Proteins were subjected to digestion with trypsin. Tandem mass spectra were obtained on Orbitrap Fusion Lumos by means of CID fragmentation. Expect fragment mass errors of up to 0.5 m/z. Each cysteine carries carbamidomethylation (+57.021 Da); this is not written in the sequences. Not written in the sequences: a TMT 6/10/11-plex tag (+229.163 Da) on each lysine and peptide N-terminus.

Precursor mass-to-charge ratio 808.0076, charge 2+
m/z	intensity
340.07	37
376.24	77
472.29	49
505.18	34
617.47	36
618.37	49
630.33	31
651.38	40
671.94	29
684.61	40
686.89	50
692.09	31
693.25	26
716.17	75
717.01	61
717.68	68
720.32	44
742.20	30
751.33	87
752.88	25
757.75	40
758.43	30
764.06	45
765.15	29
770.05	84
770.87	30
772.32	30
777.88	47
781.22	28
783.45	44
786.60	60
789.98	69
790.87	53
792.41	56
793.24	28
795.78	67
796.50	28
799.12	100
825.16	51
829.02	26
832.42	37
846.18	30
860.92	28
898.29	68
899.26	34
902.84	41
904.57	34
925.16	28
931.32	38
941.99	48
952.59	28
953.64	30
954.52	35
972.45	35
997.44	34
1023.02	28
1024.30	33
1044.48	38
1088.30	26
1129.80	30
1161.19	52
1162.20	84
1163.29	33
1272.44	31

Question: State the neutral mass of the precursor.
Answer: Evaluating 2 × (m/z − 1.00728) gives 1614.001 Da.

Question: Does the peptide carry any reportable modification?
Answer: No.

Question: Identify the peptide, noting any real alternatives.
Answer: IEVLVDVLEK, probability 99%

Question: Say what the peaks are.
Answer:
mz,ion
376.24,y1
505.18,y2
618.37,y3
832.42,y5
1044.48,y7
472.29,b2
783.45,b5
799.12,p-H2O 2+